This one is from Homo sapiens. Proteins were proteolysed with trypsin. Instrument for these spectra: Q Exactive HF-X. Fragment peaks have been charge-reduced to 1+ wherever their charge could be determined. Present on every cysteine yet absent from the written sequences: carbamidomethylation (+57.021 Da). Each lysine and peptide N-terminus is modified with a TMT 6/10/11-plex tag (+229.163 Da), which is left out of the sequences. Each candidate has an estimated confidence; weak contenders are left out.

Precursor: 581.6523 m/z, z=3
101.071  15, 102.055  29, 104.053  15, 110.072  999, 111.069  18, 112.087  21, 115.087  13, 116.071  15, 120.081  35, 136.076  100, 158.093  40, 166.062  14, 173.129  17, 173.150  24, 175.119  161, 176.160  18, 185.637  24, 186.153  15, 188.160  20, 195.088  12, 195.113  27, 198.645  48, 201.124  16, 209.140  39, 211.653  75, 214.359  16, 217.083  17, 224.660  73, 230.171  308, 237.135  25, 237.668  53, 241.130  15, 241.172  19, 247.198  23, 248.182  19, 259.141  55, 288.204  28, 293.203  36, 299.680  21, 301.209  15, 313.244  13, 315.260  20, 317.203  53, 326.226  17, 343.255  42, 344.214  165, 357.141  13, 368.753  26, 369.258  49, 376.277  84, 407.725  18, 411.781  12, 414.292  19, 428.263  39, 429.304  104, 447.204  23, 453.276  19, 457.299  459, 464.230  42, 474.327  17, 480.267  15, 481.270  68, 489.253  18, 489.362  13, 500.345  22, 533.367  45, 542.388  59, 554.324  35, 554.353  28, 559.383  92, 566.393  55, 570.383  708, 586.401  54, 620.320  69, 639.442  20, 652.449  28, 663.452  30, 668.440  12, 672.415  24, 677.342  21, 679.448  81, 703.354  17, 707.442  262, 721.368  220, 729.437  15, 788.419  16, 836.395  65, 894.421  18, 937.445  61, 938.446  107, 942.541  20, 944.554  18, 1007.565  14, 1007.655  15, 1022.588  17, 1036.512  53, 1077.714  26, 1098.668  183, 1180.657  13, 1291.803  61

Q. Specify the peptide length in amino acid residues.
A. Length: 14 residues.

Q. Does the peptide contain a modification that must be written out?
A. Nope.

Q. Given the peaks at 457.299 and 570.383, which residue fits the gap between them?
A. Subtraction gives 113.084, which matches the residue mass of leucine or isoleucine (L/I) (113.084).

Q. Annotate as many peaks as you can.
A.
- y1, 175.119
- y4, 464.230
- y6, 620.320
- y7, 721.368
- y8, 836.395
- y9, 937.445
- y10, 1036.512
- b1, 344.214
- b2, 457.299
- b3, 570.383
- b4, 707.442
- b7, 1022.588
- b9, 1180.657
- y1-NH3, 158.093
- y2-NH3, 259.141
- y4-NH3, 447.204
- y7-H2O, 703.354
- a2, 429.304
- a3, 542.388
- a4, 679.448
- int(VT-CO), 173.129
- int(VT), 201.124
- int(HV-CO), 209.140
- int(TD), 217.083
- int(HV), 237.135
- imm(M), 104.053
- imm(H), 110.072
- imm(R-NH3), 112.087
- tag ion, 230.171

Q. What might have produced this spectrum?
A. NLLHVTDTGVGMTR, probability 0.99

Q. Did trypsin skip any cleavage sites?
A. There are none.

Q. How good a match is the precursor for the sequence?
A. The error is +0.2 ppm, given a calculated m/z of 581.6522.